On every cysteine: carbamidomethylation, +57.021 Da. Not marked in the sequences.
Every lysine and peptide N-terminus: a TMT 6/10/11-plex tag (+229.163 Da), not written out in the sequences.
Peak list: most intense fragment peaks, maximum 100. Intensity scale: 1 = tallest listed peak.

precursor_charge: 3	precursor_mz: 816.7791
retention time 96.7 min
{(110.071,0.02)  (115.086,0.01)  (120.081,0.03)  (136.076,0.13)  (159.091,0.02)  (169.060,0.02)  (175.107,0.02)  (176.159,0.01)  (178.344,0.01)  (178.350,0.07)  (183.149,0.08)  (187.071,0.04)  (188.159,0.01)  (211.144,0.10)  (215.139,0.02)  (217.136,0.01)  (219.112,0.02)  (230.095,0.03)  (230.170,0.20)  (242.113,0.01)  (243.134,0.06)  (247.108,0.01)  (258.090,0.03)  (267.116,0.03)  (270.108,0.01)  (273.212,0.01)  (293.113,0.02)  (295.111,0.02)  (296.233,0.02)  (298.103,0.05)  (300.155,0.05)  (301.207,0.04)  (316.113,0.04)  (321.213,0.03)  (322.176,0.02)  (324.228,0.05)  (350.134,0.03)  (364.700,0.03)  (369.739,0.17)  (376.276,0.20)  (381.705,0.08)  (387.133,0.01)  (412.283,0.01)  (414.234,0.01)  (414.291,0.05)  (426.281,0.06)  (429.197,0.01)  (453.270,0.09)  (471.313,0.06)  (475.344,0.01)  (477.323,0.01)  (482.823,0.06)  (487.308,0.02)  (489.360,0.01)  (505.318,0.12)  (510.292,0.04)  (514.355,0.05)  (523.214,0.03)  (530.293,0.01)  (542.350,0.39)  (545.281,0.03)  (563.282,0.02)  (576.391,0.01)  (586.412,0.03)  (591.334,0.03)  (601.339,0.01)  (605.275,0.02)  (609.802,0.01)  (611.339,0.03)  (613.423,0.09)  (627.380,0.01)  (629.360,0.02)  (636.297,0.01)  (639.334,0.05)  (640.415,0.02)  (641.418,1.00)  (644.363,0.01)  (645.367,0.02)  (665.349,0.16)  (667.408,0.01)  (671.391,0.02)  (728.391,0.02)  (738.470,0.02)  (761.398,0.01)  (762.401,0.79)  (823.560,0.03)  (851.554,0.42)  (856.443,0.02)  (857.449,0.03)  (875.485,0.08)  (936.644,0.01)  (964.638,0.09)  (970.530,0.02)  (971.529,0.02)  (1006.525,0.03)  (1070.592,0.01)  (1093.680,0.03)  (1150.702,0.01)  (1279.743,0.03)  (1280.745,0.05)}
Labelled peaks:
y1+	376.276
y2+	505.318
y3+	665.349
y4+	762.401
y4++	381.705
y5+	875.485
y6+	1006.525
b1+	301.207
b2+	414.291
b3+	471.313
b4+	542.350
b5+	641.418
b6+	738.470
b7+	851.554
b8+	964.638
b9+	1093.680
b10+	1150.702
b11+	1279.743
y2-H2O+	487.308
a1+	273.212
a4+	514.355
a5+	613.423
a7+	823.560
a8+	936.644
internal PL-CO	183.149
internal Q(+0.98)G	187.071
internal PL	211.144
internal IQ(+0.98)-CO	215.139
internal PC-CO	230.095
internal IQ(+0.98)	243.134
internal PC	258.090
internal YM-CO	267.116
internal EY	293.113
internal YM	295.111
internal Q(+0.98)GE-H2O	298.103
internal IQ(+0.98)G	300.155
internal Q(+0.98)GE	316.113
internal PLI	324.228
internal GEY	350.134
internal PCE	387.133
internal IQ(+0.98)GE	429.197
internal PLIQ(+0.98)	453.270
internal PLIQ(+0.98)G	510.292
internal PLIQ(+0.98)GE	639.334
immonium Y	136.076
cleaved tag	230.170
b11+ M+1	1280.745
What it could be:
#1 AIGAVPLIQ(+0.98)GEYMIPCEK (confident, 99%)
PTMs: deamidation on Q9
Monoisotopic mass: 2447.3210 Da
Error: -2.3 ppm
Backbone bonds with an ion: 17 of 17
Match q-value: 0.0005
Precursor neutral mass: 2447.315 Da
Residues whose order the peaks leave open: none

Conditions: The study covers Homo sapiens and Mus musculus. Sample conditions: material: patient-derived xenograft tumor; clinical group: ER-positive breast cancer; fraction: 05. Digested with trypsin. Acquired on LTQ Orbitrap with HCD.